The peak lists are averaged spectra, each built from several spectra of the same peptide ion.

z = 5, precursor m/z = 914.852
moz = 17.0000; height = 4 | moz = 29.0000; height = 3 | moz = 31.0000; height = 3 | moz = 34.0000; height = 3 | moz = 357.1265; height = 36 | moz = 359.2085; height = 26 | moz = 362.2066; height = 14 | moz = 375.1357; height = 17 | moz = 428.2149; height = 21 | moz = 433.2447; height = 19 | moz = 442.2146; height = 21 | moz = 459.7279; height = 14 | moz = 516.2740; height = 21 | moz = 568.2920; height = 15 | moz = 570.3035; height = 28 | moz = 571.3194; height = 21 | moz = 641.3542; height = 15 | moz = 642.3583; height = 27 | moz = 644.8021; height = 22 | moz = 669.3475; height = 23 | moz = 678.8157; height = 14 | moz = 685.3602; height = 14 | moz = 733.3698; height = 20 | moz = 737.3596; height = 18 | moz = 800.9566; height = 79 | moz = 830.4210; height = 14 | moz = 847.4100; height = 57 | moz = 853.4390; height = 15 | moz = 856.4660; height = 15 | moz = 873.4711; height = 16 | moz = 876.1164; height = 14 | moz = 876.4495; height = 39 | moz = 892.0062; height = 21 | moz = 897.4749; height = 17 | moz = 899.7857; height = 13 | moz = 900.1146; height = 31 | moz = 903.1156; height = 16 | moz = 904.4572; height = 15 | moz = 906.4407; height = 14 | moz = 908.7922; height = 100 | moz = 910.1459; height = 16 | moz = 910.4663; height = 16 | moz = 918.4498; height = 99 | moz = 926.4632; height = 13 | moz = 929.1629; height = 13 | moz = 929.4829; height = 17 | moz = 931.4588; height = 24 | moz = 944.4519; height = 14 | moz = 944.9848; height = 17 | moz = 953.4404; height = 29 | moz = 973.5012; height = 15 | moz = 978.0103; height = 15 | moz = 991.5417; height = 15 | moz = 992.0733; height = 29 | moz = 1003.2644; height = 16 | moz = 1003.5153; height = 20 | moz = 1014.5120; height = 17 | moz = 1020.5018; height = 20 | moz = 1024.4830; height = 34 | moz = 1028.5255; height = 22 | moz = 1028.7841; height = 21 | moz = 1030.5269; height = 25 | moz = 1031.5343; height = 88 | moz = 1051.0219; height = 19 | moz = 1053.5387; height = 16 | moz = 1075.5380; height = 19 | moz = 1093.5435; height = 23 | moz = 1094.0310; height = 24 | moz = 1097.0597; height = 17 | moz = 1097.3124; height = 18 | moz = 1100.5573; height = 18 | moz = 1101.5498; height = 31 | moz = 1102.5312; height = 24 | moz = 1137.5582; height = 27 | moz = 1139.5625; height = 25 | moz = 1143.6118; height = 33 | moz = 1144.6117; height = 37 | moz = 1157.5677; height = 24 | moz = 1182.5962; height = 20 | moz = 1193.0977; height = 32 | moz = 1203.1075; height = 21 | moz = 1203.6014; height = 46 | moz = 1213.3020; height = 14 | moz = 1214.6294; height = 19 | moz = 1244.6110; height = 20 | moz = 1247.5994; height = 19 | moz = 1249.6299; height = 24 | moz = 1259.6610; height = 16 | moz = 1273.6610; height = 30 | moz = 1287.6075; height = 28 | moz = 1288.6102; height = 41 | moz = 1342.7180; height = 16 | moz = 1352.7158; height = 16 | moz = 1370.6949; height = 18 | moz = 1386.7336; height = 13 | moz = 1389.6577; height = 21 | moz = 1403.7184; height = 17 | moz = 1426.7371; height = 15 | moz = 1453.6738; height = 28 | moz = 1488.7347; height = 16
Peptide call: AN(+0.98)SSTTTAAEPLKMSYVEGLLSSNQKDVLMEEIIANYHANTK, 70% / ANSSTTTAAEPLKMSYVEGLLSSN(+0.98)QKDVLMEEIIANYHANTK, 15%
The peaks do not settle the modification site.
What each peak is (best match): 918.4498 = y8; 1031.5343 = y9; 847.4100 = y7; 1203.6014 = y21^2 13C; 1144.6117 = y10; 1273.6610 = b13; 570.3035 = y5; 1203.1075 = y21^2; 516.2740 = y9^2; 733.3698 = y6; 433.2447 = y4; 737.3596 = b15-H2O^2; 1403.7184 = b39^3; 1014.5120 = y9-NH3; 873.4711 = y15^2; 1259.6610 = y22^2; 459.7279 = y8^2; 362.2066 = y3

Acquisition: The biological material was derived from Escherichia coli. Peptides were fragmented with HCD.